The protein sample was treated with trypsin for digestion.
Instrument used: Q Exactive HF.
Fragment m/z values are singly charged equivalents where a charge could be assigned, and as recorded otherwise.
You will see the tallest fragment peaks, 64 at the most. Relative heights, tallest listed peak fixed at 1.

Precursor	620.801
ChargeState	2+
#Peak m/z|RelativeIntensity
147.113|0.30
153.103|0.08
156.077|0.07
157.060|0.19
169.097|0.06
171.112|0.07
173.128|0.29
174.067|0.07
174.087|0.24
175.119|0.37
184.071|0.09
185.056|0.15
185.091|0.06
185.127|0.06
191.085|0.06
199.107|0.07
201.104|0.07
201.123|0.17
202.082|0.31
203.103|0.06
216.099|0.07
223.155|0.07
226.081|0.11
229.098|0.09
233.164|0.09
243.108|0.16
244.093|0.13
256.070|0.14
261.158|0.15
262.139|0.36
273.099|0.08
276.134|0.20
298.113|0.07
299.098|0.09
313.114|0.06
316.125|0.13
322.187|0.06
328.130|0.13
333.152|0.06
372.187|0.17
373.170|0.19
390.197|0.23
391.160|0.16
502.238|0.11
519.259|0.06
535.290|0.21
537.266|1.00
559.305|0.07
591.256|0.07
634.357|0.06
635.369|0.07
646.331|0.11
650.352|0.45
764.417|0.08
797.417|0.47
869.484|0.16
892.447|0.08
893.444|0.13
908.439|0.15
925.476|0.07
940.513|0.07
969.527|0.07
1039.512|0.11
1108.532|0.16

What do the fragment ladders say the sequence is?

Precursor (2+) at m/z 620.801: neutral mass 1239.587 Da.

y ladder, read from the C-terminal end, beginning with water plus a proton (19.018):
y1 147.113: +128.095 = K
y2 262.139: +115.026 = D
y3 390.197: +128.058 = Q
y4 537.266: +147.069 = F
y5 650.352: +113.086 = L/I
y6 797.417: +147.065 = F
y7 925.476: +128.059 = Q
y8 1039.512: +114.036 = N
Mass difference, last y ion to MH+: 201.08 = tentatively N + S, order unknown

Stepping through the b ions from the N-terminus, beginning from a proton (1.007):
b2 202.082: +201.075 = tentatively N + S, order unknown
b3 316.125: +114.043 = N
b5 591.256: +275.131 = tentatively F + Q, or K + M(+15.99), order unknown

What the steps support is {201.075}NQFLFQDK; they leave the rest open. Read L as L or I.

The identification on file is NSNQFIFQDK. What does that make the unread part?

NS accounts for the 201.075 gap (calc. 201.075).
Whole peptide: calculated 1239.588 Da, measured 1239.587.

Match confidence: 0.99
Interpreted peaks: y4 = 537.266, y6 = 797.417, y5 = 650.352, y2 = 262.139, b2 = 202.082, y1 = 147.113, a2 = 174.087, y3 = 390.197, int. QF = 276.134, y3-NH3 = 373.170, y3-H2O = 372.187, int. FQD = 391.160, int. NQ = 243.108, y9-H2O = 1108.532, int. FI = 261.158, b2-NH3 = 185.056, int. QD = 244.093, b3 = 316.125, y8 = 1039.512, b3-NH3 = 299.098, b2-H2O = 184.071, int. FI-CO = 233.164, y7 = 925.476, b3-H2O = 298.113, b5 = 591.256, int. QD-CO = 216.099, y4-H2O = 519.259